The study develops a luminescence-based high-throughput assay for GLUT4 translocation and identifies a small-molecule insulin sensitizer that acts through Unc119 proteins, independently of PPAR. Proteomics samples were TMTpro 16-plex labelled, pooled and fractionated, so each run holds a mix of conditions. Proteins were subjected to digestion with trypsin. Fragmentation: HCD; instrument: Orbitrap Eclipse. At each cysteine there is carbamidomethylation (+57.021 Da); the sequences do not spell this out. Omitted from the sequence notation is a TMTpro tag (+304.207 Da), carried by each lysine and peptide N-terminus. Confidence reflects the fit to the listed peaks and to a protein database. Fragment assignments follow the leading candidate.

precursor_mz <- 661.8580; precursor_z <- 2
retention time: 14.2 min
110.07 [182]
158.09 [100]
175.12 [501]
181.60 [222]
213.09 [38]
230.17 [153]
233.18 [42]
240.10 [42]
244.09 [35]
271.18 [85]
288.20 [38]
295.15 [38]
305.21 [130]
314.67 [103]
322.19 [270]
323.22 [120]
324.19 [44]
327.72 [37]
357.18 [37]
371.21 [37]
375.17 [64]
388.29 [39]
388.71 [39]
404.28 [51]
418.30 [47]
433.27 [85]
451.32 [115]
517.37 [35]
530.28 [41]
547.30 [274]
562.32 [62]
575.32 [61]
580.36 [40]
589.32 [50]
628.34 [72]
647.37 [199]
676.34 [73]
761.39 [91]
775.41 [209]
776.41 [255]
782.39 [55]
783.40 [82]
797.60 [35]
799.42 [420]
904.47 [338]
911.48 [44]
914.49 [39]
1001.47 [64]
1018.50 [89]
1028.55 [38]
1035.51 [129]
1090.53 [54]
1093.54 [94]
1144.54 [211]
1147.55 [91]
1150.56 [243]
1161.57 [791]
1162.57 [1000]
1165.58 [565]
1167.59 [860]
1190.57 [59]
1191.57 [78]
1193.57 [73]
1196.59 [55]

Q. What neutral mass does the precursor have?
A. 1321.701 Da, from (m/z − 1.00728) × 2.

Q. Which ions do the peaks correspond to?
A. 158.09 = y1-NH3 | 175.12 = y1 | 271.18 = y2-NH3 | 288.20 = y2 | 305.21 = intact tag | 357.18 = int. VEQ | 530.28 = y4-NH3 | 547.30 = y4 | 647.37 = b3 | 676.34 = y5 | 775.41 = y6 | 776.41 = b4 | 904.47 = b5 | 1035.51 = b6

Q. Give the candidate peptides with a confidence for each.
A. NEVEQMIR
Reliability: 99%

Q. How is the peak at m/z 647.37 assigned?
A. It is b3 at m/z 647.37: the first 3 residues (NEV), charge 1+.

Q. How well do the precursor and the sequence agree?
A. m/z (calc) = 661.8565; error = +2.2 ppm.

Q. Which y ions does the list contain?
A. y1, y2, y4, y5 and y6.